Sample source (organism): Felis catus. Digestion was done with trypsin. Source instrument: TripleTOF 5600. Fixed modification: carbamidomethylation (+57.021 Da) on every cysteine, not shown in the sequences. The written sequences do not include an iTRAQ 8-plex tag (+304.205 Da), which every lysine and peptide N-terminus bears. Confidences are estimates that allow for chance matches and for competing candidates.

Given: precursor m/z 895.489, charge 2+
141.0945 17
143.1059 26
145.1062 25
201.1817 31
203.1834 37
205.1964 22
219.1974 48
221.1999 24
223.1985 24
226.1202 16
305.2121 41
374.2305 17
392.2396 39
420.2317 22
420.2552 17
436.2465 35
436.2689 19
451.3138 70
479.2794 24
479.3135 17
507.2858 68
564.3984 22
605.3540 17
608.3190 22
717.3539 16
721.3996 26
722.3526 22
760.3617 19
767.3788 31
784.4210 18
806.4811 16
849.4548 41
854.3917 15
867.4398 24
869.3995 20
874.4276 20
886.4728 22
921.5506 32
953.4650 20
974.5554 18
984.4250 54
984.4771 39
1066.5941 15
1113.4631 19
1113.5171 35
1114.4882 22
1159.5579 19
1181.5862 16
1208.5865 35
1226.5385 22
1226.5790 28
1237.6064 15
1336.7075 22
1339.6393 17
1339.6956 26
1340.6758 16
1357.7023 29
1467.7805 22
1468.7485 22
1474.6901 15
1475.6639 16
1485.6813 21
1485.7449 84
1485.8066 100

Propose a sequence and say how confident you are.
SSENFDELLK
Probability: 99%

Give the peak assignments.
305.2121 intact tag, 392.2396 b1, 451.3138 y1, 479.2794 b2, 564.3984 y2, 608.3190 b3, 722.3526 b4, 886.4728 precursor-H2O^2, 921.5506 y5, 984.4771 b6, 1113.5171 b7, 1208.5865 b8-H2O, 1226.5790 b8

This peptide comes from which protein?
Cellular retinoic acid binding protein 1 (CRABP1, A0ABI7YFG4), residues 146 to 155.

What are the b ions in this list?
b1, b2, b3, b4, b6, b7 and b8.

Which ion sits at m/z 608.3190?
The peak at m/z 608.3190 is the ion b3, which here means the first 3 residues (SSE), charge 1+.